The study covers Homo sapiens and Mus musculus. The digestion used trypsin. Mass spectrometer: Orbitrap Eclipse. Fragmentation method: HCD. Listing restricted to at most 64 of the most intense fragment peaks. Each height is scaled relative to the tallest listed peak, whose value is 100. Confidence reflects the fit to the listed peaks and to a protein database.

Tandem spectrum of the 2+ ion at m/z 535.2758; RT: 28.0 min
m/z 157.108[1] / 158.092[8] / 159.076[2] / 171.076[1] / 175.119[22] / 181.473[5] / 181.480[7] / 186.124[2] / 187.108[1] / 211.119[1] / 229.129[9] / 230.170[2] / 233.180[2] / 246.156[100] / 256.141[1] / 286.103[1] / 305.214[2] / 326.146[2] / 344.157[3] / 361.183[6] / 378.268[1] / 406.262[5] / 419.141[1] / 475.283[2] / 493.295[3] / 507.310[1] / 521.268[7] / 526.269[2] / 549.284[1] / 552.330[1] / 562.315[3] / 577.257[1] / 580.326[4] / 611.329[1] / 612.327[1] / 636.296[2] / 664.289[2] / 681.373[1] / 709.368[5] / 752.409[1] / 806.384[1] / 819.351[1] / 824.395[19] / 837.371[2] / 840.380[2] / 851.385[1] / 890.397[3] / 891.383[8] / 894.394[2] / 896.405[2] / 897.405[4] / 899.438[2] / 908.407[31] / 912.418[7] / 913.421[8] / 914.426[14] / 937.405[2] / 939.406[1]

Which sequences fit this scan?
{"[+304.2071]-TSSEDAR": "near certain, 99%"}

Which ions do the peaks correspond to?
157.108 y1-H2O+
158.092 y1-NH3+
175.119 y1+
229.129 y2-NH3+
246.156 y2+
305.214 tag ion
344.157 y3-NH3+
361.183 y3+
378.268 a1+
406.262 b1+
419.141 int. SSED
475.283 b2-H2O+
493.295 b2+
526.269 prec-H2O++
552.330 a3+
562.315 b3-H2O+
577.257 y5+
580.326 b3+
664.289 y6+
681.373 a4+
709.368 b4+
806.384 b5-H2O+
824.395 b5+